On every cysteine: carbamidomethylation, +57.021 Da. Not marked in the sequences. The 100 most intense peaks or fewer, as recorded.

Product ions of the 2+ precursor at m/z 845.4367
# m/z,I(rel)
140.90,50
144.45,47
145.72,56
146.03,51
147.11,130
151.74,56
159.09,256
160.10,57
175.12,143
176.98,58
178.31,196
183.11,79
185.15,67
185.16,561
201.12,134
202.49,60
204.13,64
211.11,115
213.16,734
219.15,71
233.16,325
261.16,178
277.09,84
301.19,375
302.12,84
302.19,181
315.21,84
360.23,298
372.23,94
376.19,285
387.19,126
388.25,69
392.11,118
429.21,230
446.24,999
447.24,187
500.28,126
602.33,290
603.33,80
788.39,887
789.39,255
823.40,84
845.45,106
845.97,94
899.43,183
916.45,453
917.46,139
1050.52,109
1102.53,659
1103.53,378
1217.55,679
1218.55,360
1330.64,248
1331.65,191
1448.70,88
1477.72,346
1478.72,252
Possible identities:
* IVFIN[Deamidated]WQGEGVPSSR - 0.99
Modifications: deamidation on N5
Formula: C77H116N20O23
Theoretical neutral mass: 1688.8522 Da
Mass error: +3.9 ppm
Share of listed intensity explained: 76%
Bond coverage: 9 of 14
Precursor neutral mass: 1688.859 Da
Peak identities: 175.12 [y1], 446.24 [y4], 602.33 [y6], 788.39 [y8], 916.45 [y9], 1102.53 [y10], 1217.55 [y11], 1330.64 [y12], 1477.72 [y13], 213.16 [b2], 360.23 [b3], 429.21 [y4-NH3], 899.43 [y9-NH3], 185.16 [a2], 233.16 [int(FI-CO)], 261.16 [int(FI)], 302.12 [int(N[Deamidated]W)], 376.19 [int(FIN[Deamidated])], 159.09 [imm. W], 160.10 [imm. W 13C], 447.24 [y4 13C], 603.33 [y6 13C], 789.39 [y8 13C], 1103.53 [y10 13C], 1218.55 [y11 13C], 1331.65 [y12 13C], 1478.72 [y13 13C]

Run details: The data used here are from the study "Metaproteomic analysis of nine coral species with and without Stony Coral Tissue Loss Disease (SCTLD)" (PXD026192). Conditions of this sample: organism: Colpophyllia natans; material: coral nubbin (tissue with skeleton). The digest was prepared with trypsin. Spectra were acquired on Orbitrap Fusion Lumos.